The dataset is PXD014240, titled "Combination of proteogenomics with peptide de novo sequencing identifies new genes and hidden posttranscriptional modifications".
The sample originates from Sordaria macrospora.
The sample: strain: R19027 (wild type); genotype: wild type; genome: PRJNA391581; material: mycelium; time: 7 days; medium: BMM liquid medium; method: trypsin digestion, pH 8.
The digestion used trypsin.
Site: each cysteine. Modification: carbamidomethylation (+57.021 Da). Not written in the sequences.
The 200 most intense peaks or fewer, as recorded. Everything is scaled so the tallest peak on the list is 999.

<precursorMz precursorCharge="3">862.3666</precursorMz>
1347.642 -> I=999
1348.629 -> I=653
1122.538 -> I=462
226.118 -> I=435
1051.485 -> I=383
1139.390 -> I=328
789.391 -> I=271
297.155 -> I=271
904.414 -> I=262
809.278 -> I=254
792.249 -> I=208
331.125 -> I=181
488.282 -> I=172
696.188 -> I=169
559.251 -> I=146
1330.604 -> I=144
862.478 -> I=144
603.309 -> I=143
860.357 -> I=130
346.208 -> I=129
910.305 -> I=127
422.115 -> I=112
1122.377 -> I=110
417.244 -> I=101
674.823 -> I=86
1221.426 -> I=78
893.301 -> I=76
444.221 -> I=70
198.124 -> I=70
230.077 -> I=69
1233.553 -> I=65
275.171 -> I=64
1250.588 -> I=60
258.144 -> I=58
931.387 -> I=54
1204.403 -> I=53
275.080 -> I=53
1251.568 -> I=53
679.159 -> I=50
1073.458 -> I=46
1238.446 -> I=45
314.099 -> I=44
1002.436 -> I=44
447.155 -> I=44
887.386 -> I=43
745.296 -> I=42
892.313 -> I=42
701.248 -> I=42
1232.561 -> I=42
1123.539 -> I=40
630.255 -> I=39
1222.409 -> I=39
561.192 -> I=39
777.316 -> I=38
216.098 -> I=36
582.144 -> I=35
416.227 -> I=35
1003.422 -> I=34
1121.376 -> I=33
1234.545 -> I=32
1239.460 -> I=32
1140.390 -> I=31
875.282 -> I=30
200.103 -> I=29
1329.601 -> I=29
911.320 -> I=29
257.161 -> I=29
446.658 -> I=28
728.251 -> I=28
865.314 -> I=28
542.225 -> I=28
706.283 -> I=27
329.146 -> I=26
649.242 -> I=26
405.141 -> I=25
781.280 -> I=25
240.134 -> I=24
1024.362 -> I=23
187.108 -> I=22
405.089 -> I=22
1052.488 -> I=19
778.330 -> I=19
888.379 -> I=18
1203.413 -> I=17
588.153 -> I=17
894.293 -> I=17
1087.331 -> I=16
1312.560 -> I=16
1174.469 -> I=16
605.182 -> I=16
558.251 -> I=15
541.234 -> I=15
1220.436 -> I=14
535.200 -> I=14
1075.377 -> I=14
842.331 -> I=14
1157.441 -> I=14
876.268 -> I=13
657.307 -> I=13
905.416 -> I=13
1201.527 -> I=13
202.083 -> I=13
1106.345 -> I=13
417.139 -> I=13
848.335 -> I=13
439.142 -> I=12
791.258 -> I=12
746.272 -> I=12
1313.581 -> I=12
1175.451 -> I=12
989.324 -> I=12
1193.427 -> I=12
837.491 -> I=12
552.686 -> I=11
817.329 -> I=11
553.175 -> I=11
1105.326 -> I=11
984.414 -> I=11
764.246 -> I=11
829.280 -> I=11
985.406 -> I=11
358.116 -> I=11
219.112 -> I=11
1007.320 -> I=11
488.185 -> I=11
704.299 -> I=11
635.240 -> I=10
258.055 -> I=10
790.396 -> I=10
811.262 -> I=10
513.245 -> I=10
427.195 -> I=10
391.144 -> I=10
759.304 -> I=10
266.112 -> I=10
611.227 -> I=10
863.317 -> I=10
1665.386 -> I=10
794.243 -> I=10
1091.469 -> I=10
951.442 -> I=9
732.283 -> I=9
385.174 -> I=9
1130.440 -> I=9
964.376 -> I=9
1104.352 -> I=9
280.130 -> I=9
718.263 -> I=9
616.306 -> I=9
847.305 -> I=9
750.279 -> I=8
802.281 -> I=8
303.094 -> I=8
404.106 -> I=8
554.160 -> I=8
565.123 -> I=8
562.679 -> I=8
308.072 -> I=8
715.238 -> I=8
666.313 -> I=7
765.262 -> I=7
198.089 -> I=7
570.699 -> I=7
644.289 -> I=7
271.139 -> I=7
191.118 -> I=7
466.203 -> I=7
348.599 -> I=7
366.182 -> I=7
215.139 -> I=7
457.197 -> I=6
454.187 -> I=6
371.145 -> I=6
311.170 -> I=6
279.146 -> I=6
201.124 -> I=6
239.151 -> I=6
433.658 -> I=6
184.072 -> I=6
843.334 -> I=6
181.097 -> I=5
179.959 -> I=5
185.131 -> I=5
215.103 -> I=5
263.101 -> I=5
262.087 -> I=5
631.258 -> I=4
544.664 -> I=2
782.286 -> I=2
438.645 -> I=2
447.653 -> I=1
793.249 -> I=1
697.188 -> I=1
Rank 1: CNM[Oxidation]CNLTNDVPQAFDWDAAAQK - high
Modified residues: oxidation on M3; Chemical formula: C107H161N31O38S3; Theoretical neutral mass: 2584.0781 Da; Share of listed intensity explained: 63%; Bond coverage: 17 of 21; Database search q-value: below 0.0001; Protein: Protein transport protein SEC24 (SMACR_03493, A0A8S8ZGI0); Protein's organism: Sordaria macrospora; Neutral mass: 2584.078 Da
Labelled peaks: internal-DV-CO = 187.108 | internal-AF-CO = 191.118 | internal-TN-H2O = 198.089 | internal-PQ-CO = 198.124 | internal-QA = 200.103 | internal-ND-CO = 202.083 | internal-DV = 215.103 | internal-LT = 215.139 | internal-TN = 216.098 | internal-AF = 219.112 | internal-PQ = 226.118 | internal-ND = 230.077 | y2-H2O = 257.161 | b2-NH3 = 258.055 | y2-NH3 = 258.144 | internal-NM[Oxidation] = 262.087 | internal-FD = 263.101 | internal-AAQ = 271.139 | b2 = 275.080 | y2 = 275.171 | internal-PQA = 297.155 | internal-M[Oxidation]C = 308.072 | internal-NDV = 329.146 | internal-TND = 331.125 | y3 = 346.208 | b3-CH4SO = 358.116 | b3-H2O = 404.106 | b3-NH3 = 405.089 | internal-DWD = 417.139 | y4 = 417.244 | b3 = 422.115 | internal-PQAF = 444.221 | y5 = 488.282 | internal-M[Oxidation]CNL = 535.200 | internal-PQAFD = 559.251 | b4-NH3 = 565.123 | b4 = 582.144 | y6 = 603.309 | b5-NH3 = 679.159 | b5 = 696.188 | b5 isotope = 697.188 | a6 = 781.280 | a6 isotope = 782.286 | y7 = 789.391 | y7 isotope = 790.396 | b6-H2O = 791.258 | b6-NH3 = 792.249 | b6-NH3 isotope = 793.249 | b6 = 809.278 | y8-NH3 = 887.386 | b7-H2O = 892.313 | b7-NH3 = 893.301 | y8 = 904.414 | y8 isotope = 905.416 | b8 = 1024.362 | y9 = 1051.485 | y9 isotope = 1052.488 | b9-H2O = 1121.376 | b9 = 1139.390 | b9 isotope = 1140.390 | b10-H2O = 1220.436 | b10-NH3 = 1221.426 | y11-H2O = 1232.561 | y11-NH3 = 1233.553 | b10 = 1238.446 | b10 isotope = 1239.460 | y11 = 1250.588 | y12-NH3 = 1330.604 | y12 = 1347.642